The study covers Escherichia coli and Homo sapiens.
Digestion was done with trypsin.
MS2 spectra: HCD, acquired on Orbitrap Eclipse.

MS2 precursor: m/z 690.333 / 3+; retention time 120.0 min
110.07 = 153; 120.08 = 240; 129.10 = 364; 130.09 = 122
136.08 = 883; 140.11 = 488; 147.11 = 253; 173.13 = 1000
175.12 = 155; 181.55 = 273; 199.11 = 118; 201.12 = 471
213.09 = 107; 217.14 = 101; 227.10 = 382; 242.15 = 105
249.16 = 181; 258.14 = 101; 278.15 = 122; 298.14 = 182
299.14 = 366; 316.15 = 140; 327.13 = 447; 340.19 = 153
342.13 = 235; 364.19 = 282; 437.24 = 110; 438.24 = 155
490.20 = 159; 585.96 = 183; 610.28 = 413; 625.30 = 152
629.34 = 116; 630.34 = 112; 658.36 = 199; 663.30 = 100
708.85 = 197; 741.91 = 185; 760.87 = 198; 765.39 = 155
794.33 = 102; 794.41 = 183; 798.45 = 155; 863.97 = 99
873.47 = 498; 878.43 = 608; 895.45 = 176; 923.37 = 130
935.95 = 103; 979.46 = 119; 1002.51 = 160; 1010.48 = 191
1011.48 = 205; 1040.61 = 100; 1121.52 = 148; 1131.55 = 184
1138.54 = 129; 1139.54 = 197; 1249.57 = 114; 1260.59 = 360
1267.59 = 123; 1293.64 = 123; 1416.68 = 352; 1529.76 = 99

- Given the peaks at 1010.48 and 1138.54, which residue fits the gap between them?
  The difference is 128.06, which corresponds to glutamine (Q), residue mass 128.06.

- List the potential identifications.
  SLYYYIQQDTK(+56.03)GDYQK
Reliability: strong
Also possible: none

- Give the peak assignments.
  129.10 y1-H2O | 130.09 y1-NH3 | 136.08 Imm-Y | 147.11 y1 | 173.13 a2 | 201.12 b2 | 258.14 y2-NH3 | 364.19 b3 | 438.24 y3 | 490.20 int YYY | 610.28 y5 | 794.41 y6 | 895.45 y7 | 1010.48 y8 | 1011.48 y8 M+1 | 1121.52 y9-NH3 | 1138.54 y9 | 1249.57 y10-NH3